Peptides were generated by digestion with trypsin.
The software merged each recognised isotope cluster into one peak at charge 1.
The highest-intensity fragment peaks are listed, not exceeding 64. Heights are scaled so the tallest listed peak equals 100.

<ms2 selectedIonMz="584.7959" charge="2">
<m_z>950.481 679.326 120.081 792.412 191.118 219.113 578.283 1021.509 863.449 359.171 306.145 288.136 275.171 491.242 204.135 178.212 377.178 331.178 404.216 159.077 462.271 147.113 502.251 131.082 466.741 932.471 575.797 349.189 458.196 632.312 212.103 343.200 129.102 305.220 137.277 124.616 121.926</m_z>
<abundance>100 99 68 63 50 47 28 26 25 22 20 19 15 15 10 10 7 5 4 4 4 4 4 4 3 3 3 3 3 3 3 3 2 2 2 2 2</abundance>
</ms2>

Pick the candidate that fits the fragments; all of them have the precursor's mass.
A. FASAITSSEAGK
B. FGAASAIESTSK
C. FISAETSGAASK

Chosen: A (FASAITSSEAGK). For the b and y ions, the match counts are 14 for A, 2 for B and 2 for C.

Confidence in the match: high, 99%
Fragment annotation: 120.081 is imm(F), 129.102 is y1-H2O, 131.082 is internal AS-CO, 147.113 is y1, 159.077 is internal AS, 191.118 is a2, 204.135 is y2, 219.113 is b2, 275.171 is y3, 288.136 is b3-H2O, 306.145 is b3, 343.200 is internal ASAI, 349.189 is a4, 359.171 is b4-H2O, 377.178 is b4, 404.216 is y4, 466.741 is y10-H2O++, 491.242 is y5, 502.251 is y11-H2O++, 575.797 is p-H2O++, 578.283 is y6, 679.326 is y7, 792.412 is y8, 863.449 is y9, 932.471 is y10-H2O, 950.481 is y10, 1021.509 is y11